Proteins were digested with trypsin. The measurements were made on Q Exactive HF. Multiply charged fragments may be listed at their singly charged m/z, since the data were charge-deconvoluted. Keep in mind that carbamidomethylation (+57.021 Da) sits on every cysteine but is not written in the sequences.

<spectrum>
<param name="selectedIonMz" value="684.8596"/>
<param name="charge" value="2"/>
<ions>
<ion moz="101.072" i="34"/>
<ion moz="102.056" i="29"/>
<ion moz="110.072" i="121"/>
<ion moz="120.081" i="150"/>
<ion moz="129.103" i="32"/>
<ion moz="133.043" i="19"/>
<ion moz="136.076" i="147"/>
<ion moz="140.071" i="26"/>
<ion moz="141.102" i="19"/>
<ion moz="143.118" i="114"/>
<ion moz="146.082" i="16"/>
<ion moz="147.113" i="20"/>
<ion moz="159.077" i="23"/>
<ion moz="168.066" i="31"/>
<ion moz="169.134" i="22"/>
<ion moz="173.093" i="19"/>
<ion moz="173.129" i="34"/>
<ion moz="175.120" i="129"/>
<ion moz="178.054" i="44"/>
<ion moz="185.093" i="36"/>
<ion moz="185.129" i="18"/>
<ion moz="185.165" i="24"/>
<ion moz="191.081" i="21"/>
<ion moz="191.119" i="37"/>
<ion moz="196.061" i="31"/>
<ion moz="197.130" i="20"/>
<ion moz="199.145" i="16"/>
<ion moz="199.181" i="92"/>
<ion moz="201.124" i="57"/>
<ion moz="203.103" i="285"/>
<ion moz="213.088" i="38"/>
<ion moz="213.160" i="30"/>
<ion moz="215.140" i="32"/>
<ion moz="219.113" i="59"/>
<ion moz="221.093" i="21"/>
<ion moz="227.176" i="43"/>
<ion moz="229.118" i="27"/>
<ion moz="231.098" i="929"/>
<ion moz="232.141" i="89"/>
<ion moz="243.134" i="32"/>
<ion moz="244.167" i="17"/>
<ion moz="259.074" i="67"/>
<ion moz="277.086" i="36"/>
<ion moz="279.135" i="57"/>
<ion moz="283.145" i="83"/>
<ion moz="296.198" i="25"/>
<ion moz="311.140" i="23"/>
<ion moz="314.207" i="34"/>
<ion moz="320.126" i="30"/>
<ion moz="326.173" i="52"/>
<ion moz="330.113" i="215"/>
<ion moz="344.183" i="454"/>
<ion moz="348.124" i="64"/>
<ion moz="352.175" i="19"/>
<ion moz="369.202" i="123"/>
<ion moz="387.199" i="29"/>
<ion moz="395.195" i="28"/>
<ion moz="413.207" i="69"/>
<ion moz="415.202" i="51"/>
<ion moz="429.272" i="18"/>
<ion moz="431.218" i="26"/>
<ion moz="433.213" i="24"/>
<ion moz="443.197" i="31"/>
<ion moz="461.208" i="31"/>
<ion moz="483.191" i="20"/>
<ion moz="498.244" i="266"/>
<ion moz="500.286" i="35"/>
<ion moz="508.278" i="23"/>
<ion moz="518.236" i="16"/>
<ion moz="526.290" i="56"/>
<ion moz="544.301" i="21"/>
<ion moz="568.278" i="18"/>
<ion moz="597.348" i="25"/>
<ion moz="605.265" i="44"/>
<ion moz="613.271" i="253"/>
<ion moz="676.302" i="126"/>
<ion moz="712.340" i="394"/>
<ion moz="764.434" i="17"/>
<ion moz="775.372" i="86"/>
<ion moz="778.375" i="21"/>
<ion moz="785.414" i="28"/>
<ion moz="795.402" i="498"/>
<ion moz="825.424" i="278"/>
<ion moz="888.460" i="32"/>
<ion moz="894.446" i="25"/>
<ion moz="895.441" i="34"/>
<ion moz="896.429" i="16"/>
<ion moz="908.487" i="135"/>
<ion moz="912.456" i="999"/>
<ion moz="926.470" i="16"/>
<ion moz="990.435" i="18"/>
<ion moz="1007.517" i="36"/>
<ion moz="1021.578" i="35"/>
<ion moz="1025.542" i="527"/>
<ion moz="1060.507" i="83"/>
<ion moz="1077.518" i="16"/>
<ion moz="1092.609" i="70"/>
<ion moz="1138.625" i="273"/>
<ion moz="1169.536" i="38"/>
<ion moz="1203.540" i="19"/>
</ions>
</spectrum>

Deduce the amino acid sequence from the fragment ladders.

Precursor: m/z 684.8596; charge: 2+; neutral mass: 1367.705 Da.

We read the y series from the C-terminus, starting from water plus a proton (19.018):
y1 175.120: +156.102 = R
y2 232.141: +57.021 = G
y3 369.202: +137.061 = H
y4 498.244: +129.042 = E
y5 613.271: +115.027 = D
y6 712.340: +99.069 = V
y7 825.424: +113.084 = L/I
y8 912.456: +87.032 = S
y9 1025.542: +113.086 = L/I
y10 1138.625: +113.083 = L/I
Subtracting the last y ion from MH+: 230.09 = a mass that would fit E + T

b series | from N-terminus | start H+ (1.007):
b2 231.098: +230.091 = a mass that would fit E + T, or M + V
b3 344.183: +113.085 = L/I
b5 544.301: +200.118 = a mass that would fit L/I + S, or T + V

Partial sequence: [gap 230.091]LLSLVDEHGR. L stands for leucine or isoleucine, which have the same mass.

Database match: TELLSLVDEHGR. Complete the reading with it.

- TE: calculated 230.090, observed 230.091
The peptide's calculated mass is 1367.704 Da.

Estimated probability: 0.99
Marked peaks:
912.456: y8
231.098: b2
1025.542: y9
344.183: b3
712.340: y6
203.103: a2
825.424: y7
1138.625: y10
498.244: y4
613.271: y5
175.120: y1
369.202: y3
110.072: imm(H)
199.181: internal LL-CO
232.141: y2
201.124: internal LS
526.290: b5-H2O
326.173: b3-H2O
227.176: internal LL
213.088: b2-H2O
314.207: internal LLS
173.129: internal LS-CO
243.134: internal EL
215.140: internal EL-CO
213.160: internal LV
102.056: imm(E)
894.446: y8-H2O
296.198: internal LLS-H2O
185.165: internal LV-CO
544.301: b5
352.175: y3-NH3